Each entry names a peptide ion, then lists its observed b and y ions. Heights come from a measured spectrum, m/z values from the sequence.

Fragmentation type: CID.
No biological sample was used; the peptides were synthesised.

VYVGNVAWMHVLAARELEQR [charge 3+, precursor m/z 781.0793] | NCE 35
263.139 9 b2
303.178 3 y2
362.207 2 b3
486.765 2 y8^2
533.272 3 b5
543.307 2 y9^2
592.841 1 y10^2
632.340 5 b6
661.370 9 y11^2
674.347 1 y5
703.377 2 b7
726.891 10 y12^2
819.930 28 y13^2
855.449 81 y14^2
889.457 2 b8
904.983 18 y15^2
962.005 16 y16^2
990.515 80 y17^2
1020.497 8 b9
1040.049 100 y18^2
1084.059 1 b19^2
1121.581 5 y19^2

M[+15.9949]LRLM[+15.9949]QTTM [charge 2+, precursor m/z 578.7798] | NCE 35
251.106 22 y2
261.127 4 b2
339.177 2 b5^2
352.154 6 y3
403.207 4 b6^2
417.228 8 b3
448.720 4 y7^2
453.730 27 b7^2
480.212 10 y4
504.254 100 b8^2
505.262 33 y8^2
530.312 10 b4
627.248 6 y5
677.347 22 b5
740.332 6 y6
805.406 25 b6
896.433 4 y7
906.454 45 b7
1007.501 18 b8

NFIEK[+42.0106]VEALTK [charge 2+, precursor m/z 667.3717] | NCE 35
248.160 24 y2
262.119 22 b2
361.245 18 y3
375.203 40 b3
432.282 31 y4
480.274 1 y8^2
487.253 2 b8^2
504.245 11 b4
536.816 30 y9^2
561.324 41 y5
610.350 11 y10^2
660.393 29 y6
674.351 4 b5
773.419 25 b6
830.498 29 y7
902.462 22 b7
959.541 100 y8
973.499 18 b8
1072.625 90 y9
1086.583 41 b9
1187.631 14 b10

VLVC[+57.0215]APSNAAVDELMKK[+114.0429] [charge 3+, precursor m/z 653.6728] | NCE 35
213.160 12 b2
260.649 5 y3^2
261.156 8 y1
312.228 10 b3
389.251 8 y2
439.226 3 y6^2
472.259 7 b4
488.760 7 y7^2
520.291 12 y3
524.279 6 y8^2
543.296 12 b5
559.797 4 y9^2
633.375 22 y4
640.349 5 b6
660.335 2 y11^2
708.861 24 y12^2
727.381 3 b7
744.380 37 y13^2
762.418 5 y5
824.395 95 y14^2
841.424 4 b8
849.931 8 b16^2
873.929 100 y15^2
877.445 11 y6
912.461 3 b9
930.471 3 y16^2
976.513 5 y7
983.498 6 b10
1047.550 5 y8
1082.566 3 b11
1326.636 1 b13

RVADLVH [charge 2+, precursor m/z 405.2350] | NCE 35
156.077 61 y1
255.145 5 y2
327.214 2 b3
327.700 8 b6^2
368.229 14 y3
442.241 26 b4
554.293 1 y5
555.325 13 b5
653.362 2 y6
654.393 100 b6

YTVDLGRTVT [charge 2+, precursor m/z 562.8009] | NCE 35
219.134 1 y2
265.118 11 b2
320.182 1 y3
403.214 3 b7^2
430.745 5 y8^2
453.738 18 b8^2
476.283 7 y4
479.214 11 b4
481.269 5 y9^2
503.272 100 b9^2
533.304 44 y5
592.298 10 b5
646.388 15 y6
649.319 2 b6
761.415 30 y7
805.420 12 b7
860.484 34 y8
906.468 20 b8
961.531 2 y9
1005.536 20 b9

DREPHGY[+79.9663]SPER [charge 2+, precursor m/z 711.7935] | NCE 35
272.135 5 b2
401.214 19 y3
463.182 2 y7^2
488.246 8 y4
624.738 2 b10^2
635.290 7 b5
654.280 100 y10^2
692.311 3 b6
731.276 2 y5
788.297 8 y6
925.356 3 y7
935.341 5 b7
1022.409 35 y8
1151.452 2 y9
1248.468 6 b10

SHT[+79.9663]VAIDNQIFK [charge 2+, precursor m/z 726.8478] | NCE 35
225.098 18 b2
294.181 7 y2
406.112 8 b3
407.265 60 y3
505.181 11 b4
524.295 2 y9^2
535.324 3 y4
576.218 23 b5
580.261 2 b10^2
649.367 25 y5
683.332 8 y11^2
689.302 17 b6
764.394 32 y6
804.329 13 b7
877.478 36 y7
918.372 2 b8
948.515 100 y8
1046.430 3 b9
1047.583 28 y9
1159.514 7 b10
1228.597 19 y10
1306.583 6 b11